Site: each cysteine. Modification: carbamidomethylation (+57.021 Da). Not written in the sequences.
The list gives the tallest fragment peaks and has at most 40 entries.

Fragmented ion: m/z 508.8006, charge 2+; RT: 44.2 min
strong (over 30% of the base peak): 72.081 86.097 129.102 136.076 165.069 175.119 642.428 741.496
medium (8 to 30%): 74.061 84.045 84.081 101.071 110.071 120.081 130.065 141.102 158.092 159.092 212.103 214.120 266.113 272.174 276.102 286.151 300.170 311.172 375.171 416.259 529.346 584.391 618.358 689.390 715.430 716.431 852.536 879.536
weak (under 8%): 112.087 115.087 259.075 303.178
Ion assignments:
175.119  y1 +R
303.178  y2 +Q
416.259  y3 +L
529.346  y4 +L
642.428  y5 +I
741.496  y6 +V
276.102  b2 +M(ox)Q
375.171  b3 +V
158.092  y1-NH3
286.151  y2-NH3
852.536  y7-NH3
212.103  b2-CH4SO
259.075  b2-NH3
311.172  b3-CH4SO
72.081  imm. V
84.045  imm. Q-NH3
86.097  imm. L/I
101.071  imm. Q
112.087  imm. R-NH3
Rank 1: M(ox)QVILLQR
Confidence: 99%
Modified residues: oxidation on M1 | Calculated mass: 1015.5848 Da | Share of listed intensity explained: 55% | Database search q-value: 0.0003

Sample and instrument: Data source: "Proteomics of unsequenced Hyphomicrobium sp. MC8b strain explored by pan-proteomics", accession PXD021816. organism=Hyphomicrobium sp. MC8b. Experimental condition: strain: MC8b; material: cells; medium: mineral minimal medium; time: exponential phase; genome: PRJEB40967. Digestion enzyme: trypsin. Spectrometer: Q Exactive HF.